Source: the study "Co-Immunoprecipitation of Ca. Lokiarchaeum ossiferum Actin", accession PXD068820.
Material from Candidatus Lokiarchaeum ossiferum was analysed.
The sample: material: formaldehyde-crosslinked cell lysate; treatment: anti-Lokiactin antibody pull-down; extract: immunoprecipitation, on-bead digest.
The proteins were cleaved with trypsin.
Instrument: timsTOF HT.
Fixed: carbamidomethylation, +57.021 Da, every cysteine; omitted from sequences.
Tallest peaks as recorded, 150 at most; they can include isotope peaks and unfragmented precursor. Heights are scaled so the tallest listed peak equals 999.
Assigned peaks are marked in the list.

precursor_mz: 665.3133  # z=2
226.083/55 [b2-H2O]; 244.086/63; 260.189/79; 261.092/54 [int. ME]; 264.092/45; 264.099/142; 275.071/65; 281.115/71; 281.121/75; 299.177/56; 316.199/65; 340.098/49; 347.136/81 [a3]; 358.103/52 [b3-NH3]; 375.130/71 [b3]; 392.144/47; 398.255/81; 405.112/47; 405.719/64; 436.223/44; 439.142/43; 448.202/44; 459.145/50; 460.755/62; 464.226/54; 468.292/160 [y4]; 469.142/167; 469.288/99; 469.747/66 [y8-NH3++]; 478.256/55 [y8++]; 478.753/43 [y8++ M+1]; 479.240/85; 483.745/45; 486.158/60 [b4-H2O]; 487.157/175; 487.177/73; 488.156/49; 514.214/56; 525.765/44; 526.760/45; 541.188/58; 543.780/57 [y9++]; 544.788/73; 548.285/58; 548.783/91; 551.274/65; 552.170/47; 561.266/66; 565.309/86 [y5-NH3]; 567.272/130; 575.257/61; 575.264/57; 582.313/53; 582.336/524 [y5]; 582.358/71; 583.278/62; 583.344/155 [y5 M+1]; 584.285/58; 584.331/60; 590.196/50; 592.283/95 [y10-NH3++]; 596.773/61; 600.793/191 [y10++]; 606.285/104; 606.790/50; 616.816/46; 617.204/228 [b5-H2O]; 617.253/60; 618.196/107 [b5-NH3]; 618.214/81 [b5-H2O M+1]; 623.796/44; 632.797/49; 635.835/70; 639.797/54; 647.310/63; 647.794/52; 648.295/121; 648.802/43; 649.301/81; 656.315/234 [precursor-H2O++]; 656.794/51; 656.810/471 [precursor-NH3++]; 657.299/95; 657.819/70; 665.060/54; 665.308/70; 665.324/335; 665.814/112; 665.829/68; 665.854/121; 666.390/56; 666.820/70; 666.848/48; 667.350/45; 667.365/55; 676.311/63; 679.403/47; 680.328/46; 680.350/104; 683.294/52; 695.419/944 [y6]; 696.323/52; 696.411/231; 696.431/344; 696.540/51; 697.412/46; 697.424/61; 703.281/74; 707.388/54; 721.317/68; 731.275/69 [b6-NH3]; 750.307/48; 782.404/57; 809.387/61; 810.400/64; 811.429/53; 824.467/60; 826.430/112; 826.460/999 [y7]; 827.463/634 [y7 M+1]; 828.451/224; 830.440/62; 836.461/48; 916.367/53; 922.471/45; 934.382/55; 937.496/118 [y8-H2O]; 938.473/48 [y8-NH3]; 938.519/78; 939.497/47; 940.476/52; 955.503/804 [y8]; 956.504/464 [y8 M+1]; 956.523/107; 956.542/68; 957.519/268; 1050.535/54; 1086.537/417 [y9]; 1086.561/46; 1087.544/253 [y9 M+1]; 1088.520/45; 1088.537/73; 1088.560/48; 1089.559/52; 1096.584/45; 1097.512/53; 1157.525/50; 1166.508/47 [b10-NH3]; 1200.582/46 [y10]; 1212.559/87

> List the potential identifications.
1. ENMEMLNAHLK (prob. 99%)

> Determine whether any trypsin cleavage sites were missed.
Missed sites: 0.